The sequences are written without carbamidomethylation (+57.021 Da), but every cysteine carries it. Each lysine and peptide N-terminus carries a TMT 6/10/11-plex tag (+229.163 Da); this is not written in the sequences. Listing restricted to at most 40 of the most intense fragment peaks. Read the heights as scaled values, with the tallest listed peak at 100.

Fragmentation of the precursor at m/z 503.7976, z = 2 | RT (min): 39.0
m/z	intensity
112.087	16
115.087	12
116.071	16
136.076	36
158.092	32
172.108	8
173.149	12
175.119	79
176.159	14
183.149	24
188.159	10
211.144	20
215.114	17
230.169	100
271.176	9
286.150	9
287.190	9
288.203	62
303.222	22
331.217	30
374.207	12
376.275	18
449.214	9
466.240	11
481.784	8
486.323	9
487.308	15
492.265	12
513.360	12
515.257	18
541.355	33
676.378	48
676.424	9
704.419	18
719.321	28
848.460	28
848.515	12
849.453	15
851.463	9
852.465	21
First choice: TPIYAGR (confidence 0.95)
Elemental formula: C43[13C]4H76N11[15N]O12; Monoisotopic mass: 1005.5810 Da; Error: -0.4 ppm; Share of listed intensity explained: 61%; Bond coverage: 4 of 6; Residues the ladder does not order: P2-I3, A5-G6
Peak labels: 230.169 = whole tag | 175.119 = y1 | 676.378 = y6 | 136.076 = immonium Y | 541.355 = b3 | 158.092 = y1-NH3 | 331.217 = b1 | 183.149 = int(PI-CO) | 303.222 = a1 | 211.144 = int(PI) | 704.419 = b4 | 215.114 = y2-NH3 | 112.087 = immonium R-NH3 | 513.360 = a3 | 374.207 = int(PIY) | 466.240 = y4 | 676.424 = a4 | 449.214 = y4-NH3 | 286.150 = y3-NH3

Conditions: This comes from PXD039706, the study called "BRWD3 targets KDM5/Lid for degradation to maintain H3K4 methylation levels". Biological source: Drosophila melanogaster. Conditions of this sample: material: embryos; time: 18-24 h after egg laying; extract: anti-HA immunoprecipitation; mixed conditions: BRWD3-HA IP and Oregon-R control IP, 3 replicates each. Enzyme: trypsin. For these measurements the instrument was Orbitrap Fusion and fragmentation was done by HCD.